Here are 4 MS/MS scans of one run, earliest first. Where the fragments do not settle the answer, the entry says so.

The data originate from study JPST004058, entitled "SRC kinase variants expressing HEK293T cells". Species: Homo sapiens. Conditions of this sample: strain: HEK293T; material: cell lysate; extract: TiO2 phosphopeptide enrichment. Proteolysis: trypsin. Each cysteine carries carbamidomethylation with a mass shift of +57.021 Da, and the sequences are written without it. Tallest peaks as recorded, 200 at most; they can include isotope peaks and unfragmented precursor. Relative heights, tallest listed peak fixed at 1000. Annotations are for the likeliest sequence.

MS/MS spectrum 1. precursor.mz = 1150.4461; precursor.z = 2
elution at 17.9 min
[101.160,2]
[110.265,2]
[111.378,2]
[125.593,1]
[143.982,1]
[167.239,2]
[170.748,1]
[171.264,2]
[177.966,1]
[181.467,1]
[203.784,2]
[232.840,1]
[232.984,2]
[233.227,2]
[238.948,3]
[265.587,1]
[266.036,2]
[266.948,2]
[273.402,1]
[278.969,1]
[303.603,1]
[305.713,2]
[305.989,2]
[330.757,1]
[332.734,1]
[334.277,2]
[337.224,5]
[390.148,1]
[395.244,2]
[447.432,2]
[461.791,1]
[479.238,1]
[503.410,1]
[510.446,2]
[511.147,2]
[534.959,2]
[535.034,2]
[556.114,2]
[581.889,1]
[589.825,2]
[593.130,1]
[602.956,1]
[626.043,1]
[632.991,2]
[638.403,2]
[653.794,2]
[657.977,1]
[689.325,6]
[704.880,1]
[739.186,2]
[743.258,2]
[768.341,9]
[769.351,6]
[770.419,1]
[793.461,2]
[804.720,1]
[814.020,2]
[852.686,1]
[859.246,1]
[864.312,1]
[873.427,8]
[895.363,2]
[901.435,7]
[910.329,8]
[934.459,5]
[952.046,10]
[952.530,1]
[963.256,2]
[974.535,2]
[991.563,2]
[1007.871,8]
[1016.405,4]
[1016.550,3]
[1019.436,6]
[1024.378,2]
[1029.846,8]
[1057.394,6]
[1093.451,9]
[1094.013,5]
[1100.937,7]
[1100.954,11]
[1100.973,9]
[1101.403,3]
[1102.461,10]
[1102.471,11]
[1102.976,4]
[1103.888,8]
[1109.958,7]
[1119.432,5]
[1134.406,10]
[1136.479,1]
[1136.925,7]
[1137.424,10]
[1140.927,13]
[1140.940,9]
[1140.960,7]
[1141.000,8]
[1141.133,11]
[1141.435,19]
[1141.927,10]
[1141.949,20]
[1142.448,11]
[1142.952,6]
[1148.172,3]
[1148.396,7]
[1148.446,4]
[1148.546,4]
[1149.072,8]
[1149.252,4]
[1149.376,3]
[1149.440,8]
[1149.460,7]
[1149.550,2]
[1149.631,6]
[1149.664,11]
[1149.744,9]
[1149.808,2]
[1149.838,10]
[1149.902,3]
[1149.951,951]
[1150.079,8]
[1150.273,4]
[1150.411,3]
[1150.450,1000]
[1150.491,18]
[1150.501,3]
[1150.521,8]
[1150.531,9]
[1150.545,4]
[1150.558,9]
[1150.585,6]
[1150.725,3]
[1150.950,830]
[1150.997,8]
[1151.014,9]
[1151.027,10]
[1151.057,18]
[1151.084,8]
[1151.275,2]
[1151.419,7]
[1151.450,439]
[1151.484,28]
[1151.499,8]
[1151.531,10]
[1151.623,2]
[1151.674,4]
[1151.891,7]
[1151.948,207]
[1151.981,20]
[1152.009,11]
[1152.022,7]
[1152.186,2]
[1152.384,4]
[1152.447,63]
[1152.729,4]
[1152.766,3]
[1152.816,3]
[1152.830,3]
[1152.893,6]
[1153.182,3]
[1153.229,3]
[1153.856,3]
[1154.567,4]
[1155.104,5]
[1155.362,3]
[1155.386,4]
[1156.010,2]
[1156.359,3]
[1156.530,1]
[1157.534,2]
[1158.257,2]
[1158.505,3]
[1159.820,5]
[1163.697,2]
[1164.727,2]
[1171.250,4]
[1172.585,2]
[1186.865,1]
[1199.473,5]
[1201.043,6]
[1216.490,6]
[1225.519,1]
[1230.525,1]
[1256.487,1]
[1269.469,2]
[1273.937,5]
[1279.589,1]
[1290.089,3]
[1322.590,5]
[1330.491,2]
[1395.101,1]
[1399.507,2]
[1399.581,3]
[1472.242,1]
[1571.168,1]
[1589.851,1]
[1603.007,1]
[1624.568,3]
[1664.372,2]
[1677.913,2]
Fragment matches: none made
Best candidate: no reliable match

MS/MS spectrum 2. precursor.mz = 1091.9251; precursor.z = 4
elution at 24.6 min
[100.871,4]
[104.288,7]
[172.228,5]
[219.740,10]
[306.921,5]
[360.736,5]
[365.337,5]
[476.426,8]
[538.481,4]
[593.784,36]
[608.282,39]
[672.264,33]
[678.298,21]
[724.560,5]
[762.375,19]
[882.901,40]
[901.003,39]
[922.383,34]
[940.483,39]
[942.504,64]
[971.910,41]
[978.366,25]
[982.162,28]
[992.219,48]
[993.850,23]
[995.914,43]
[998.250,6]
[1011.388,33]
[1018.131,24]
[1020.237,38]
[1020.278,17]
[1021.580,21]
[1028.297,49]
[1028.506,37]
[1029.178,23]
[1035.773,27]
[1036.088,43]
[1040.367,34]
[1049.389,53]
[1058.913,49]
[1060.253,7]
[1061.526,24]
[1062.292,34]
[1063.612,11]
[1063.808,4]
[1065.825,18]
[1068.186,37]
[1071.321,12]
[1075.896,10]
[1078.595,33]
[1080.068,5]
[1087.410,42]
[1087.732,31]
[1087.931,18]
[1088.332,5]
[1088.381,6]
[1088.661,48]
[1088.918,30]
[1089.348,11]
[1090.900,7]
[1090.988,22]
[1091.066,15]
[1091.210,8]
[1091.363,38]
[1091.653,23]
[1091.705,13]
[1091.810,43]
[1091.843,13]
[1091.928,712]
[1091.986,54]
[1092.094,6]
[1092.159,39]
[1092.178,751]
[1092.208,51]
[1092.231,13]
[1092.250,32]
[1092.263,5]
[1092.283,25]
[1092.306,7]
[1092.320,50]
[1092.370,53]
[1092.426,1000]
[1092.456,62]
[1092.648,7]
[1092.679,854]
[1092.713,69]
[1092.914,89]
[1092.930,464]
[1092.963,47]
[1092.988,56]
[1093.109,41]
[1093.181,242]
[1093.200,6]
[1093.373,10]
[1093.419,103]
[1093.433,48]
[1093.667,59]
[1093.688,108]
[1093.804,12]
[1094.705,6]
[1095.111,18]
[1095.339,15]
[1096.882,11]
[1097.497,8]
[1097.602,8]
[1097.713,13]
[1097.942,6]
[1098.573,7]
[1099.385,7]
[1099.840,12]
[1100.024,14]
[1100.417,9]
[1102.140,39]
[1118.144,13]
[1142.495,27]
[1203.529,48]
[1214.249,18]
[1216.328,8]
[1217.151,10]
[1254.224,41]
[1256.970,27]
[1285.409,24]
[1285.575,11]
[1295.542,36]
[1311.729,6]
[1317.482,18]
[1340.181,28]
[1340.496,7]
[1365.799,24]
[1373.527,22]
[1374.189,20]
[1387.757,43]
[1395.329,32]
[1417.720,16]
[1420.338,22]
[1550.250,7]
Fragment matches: none made
Best candidate: unidentified

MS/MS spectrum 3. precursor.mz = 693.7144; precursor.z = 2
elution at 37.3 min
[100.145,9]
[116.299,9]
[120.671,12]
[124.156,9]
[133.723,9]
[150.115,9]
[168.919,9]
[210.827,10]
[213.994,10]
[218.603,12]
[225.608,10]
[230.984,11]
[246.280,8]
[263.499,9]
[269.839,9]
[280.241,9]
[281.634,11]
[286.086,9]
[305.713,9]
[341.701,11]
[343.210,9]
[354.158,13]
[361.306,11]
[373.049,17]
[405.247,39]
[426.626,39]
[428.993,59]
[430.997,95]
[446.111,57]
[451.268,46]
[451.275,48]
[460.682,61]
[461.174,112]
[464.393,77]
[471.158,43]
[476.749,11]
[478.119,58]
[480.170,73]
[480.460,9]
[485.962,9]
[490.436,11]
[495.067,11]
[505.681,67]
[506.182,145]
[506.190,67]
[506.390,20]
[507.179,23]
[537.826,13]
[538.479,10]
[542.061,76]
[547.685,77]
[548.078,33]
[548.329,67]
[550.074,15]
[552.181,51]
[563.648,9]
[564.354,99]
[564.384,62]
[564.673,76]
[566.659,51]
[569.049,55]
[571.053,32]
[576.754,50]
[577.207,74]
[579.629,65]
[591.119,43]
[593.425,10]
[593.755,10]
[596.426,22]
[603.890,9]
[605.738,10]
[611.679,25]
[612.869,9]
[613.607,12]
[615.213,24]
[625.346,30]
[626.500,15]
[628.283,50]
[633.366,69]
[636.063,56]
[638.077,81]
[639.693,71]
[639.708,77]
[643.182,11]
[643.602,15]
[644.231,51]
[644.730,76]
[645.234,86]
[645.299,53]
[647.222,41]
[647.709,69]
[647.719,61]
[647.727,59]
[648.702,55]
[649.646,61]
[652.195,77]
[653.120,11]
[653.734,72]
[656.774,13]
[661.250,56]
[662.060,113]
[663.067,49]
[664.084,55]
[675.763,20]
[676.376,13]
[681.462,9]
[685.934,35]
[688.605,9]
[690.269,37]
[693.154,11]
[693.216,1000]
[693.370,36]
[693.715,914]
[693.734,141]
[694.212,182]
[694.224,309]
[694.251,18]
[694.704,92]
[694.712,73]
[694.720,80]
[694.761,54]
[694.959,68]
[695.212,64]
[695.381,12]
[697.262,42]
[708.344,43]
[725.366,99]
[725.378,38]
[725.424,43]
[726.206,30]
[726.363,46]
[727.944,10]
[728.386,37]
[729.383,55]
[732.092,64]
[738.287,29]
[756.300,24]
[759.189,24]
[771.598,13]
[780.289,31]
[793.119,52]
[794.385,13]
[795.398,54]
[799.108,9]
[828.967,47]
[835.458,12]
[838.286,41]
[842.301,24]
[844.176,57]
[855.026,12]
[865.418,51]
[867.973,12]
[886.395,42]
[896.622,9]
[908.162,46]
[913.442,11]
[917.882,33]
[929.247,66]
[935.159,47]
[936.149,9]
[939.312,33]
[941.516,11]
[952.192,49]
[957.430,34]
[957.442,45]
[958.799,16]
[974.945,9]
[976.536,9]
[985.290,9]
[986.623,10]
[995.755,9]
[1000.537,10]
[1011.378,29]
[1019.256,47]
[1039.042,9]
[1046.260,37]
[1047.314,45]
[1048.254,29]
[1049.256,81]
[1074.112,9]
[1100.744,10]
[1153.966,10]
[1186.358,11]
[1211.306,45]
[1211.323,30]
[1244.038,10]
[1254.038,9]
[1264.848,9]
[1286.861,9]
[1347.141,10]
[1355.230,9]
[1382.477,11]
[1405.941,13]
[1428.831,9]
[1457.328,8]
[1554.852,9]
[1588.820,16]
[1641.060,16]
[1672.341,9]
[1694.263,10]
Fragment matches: none made
Best candidate: unidentified

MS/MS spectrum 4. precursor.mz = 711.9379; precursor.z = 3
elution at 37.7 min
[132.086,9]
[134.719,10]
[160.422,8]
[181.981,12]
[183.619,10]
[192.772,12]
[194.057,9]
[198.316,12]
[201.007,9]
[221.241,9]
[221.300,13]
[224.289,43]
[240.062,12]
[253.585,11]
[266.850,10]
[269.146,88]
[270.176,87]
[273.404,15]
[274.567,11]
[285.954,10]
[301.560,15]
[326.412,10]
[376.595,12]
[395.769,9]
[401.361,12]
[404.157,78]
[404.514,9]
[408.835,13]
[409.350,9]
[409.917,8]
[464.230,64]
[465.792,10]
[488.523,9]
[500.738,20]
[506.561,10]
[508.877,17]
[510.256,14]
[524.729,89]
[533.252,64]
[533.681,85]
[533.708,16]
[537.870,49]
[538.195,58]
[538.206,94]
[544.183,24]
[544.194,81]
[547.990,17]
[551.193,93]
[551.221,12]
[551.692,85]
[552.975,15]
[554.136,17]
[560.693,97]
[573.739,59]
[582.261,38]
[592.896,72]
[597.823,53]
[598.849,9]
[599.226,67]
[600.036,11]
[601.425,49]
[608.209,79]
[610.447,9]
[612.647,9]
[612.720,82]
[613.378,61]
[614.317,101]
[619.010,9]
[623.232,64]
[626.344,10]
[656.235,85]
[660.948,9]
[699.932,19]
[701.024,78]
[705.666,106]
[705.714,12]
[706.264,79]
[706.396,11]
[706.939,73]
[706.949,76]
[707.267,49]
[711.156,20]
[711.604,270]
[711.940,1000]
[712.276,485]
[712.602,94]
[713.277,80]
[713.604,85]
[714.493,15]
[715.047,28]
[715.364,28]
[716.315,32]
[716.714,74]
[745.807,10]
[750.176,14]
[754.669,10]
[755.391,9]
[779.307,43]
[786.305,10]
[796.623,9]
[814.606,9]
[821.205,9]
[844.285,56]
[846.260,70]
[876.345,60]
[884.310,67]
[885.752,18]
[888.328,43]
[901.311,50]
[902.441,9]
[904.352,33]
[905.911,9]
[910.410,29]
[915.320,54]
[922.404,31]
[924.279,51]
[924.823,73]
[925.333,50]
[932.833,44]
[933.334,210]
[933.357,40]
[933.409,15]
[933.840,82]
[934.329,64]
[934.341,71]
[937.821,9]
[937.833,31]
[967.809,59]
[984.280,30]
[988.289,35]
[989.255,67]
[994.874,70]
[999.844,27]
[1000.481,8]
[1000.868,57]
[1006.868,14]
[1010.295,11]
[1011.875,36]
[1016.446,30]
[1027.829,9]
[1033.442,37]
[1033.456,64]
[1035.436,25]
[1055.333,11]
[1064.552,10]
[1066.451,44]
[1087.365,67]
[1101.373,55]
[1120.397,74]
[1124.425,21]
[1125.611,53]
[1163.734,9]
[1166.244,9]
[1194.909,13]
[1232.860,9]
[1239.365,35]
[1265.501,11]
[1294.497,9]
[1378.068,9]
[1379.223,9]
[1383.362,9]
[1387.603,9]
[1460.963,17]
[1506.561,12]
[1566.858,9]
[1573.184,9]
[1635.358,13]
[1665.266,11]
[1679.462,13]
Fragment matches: none made
Best candidate: unknown